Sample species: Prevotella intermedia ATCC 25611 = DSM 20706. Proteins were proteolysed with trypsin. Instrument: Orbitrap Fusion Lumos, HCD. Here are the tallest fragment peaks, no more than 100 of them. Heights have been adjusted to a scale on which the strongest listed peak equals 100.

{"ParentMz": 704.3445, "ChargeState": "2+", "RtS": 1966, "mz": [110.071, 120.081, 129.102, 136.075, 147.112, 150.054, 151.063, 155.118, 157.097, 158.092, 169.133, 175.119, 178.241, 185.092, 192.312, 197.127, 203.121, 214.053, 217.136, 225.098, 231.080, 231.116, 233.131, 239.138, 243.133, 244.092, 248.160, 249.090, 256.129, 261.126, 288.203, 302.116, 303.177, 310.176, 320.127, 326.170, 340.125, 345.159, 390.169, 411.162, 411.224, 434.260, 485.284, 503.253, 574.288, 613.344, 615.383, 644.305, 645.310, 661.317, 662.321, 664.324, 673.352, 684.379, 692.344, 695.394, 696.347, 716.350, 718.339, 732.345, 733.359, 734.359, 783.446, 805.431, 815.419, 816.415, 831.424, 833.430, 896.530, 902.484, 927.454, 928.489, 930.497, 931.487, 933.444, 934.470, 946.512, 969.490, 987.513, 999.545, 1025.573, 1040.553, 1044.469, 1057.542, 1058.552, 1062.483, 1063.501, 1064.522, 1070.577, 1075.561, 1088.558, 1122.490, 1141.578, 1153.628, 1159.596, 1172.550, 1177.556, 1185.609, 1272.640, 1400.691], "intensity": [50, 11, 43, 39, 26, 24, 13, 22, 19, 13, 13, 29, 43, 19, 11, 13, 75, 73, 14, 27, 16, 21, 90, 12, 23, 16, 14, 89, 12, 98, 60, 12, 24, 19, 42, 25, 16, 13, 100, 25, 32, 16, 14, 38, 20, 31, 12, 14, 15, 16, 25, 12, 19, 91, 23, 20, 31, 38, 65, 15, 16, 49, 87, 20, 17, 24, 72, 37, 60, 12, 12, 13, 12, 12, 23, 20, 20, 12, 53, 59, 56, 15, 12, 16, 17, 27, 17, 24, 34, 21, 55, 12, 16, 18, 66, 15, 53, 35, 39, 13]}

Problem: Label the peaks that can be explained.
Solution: y1 +K 147.11, y2 +Y 310.18, y3 +T 411.22, y4 +Y 574.29, y5 +S 661.32, y6 +G 718.34, y7 +I 831.42, y8 +V 930.50, y9 +G 987.51, y10 +T 1088.56, y11 +A 1159.60, b2 +TM[Oxidation] 249.09, b3 +A 320.13, y1-H2O 129.10, y9-H2O 969.49, y11-H2O 1141.58, y12-NH3^2+ 645.31, b2-CH4SO 185.09, b2-H2O 231.08, b3-CH4SO 256.13, b3-H2O 302.12, imm. Y 136.08

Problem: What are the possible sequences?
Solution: TM[Oxidation]ATGVIGSYTYK
Posterior probability: 99%
Probable second peptide in the scan: MVNEELEESVTK [z=2] - b2 231.12, y2 248.16, b3 345.16, y4 434.26, y6 692.34, y7 805.43, y8 934.47, y10 1177.56